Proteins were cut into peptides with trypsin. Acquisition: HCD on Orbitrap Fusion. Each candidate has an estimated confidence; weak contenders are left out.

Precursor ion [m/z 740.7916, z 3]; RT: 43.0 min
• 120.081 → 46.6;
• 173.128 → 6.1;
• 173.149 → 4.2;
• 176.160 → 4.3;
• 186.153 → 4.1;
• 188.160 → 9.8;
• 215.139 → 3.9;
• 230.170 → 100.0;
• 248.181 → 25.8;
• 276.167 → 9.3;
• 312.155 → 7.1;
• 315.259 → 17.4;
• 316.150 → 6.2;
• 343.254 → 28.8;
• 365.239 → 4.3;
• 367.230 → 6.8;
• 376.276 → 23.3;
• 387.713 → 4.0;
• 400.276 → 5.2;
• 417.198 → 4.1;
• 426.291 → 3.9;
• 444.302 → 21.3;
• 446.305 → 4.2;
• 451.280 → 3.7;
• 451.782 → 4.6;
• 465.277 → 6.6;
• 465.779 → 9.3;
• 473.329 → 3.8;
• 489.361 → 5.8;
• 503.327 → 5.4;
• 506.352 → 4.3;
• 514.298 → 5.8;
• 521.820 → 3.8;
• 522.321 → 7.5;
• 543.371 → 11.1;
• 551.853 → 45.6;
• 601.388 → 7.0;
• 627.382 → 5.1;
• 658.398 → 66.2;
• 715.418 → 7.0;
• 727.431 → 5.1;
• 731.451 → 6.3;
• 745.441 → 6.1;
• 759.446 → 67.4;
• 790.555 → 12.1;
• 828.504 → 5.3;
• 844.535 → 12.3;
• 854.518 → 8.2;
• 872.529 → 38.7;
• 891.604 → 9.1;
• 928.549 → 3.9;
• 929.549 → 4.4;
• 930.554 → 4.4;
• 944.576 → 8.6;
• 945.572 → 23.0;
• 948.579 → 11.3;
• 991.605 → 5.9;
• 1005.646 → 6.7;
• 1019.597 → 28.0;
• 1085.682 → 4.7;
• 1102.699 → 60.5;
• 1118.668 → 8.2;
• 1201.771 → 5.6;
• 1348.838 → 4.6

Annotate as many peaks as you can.
376.28 = y1 | 790.56 = y3 | 891.60 = y4 | 446.31 = y4^2+ | 1005.65 = y5 | 503.33 = y5^2+ | 1102.70 = y6 | 551.85 = y6^2+ | 1201.77 = y7 | 601.39 = y7^2+ | 1348.84 = y8 | 343.25 = b1 | 444.30 = b2 | 543.37 = b3 | 658.40 = b4 | 759.45 = b5 | 872.53 = b6 | 1019.60 = b7 | 1118.67 = b8 | 1085.68 = y6-NH3 | 930.55 = y13-H2O^2+ | 426.29 = b2-H2O | 854.52 = b6-H2O | 315.26 = a1 | 731.45 = a5 | 844.54 = a6 | 991.61 = a7 | 215.14 = internal-TI | 316.15 = internal-TVD | 417.20 = internal-TVDT | 727.43 = internal-PNTGK[TMT6plex] | 120.08 = F immonium | 230.17 = tag ion

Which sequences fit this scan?
[TMT6plex]-LTVDTIFVPNTGK[TMT6plex]K[TMT6plex], 0.99

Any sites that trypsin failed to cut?
1 in total, after K13.

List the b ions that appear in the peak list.
b1, b2, b3, b4, b5, b6, b7 and b8.

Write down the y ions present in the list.
y1, y3, y4, y5, y6, y7 and y8.